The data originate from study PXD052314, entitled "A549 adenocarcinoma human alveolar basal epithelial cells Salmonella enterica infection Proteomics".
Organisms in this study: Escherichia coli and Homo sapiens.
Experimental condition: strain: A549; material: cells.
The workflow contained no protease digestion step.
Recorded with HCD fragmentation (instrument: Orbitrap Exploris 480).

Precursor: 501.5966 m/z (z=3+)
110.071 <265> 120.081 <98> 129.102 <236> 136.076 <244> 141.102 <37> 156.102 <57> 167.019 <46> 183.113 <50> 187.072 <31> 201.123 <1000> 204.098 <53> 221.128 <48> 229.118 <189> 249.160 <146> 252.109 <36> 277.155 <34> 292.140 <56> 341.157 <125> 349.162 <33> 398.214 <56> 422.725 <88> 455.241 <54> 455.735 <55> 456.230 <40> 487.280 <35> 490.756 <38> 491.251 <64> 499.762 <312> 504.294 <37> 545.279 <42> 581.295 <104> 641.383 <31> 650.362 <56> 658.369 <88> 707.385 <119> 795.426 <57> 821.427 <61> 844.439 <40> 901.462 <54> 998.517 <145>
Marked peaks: 204.098 = y2 +NA | 341.157 = y3 +H | 277.155 = y5++ +VI | 650.362 = y6 +P | 707.385 = y7 +G | 844.439 = y8 +H | 422.725 = y8++ | 901.462 = y9 +G | 998.517 = y10 +P | 499.762 = y10++ | 581.295 = y11++ +Y | 229.118 = b2 +DI | 187.072 = y2-NH3 | 491.251 = y10-NH3++ | 201.123 = a2 | 252.109 = internal HN | 292.140 = internal PGH | 349.162 = internal PGHG | 110.071 = immonium H | 136.076 = immonium Y
Plausible peptides:
#1 DIIYPGHGPVIHNA - almost certain
PTMs: none | Matched intensity: 70% | Bonds covered: 10 of 13 | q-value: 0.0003 | From protein: Endoribonuclease LACTB2 (LACTB2, Q53H82) | Protein positions: 193-206 | Protein's organism: Homo sapiens | Residues the ladder does not order: D1-I2, V10-I11, N13-A14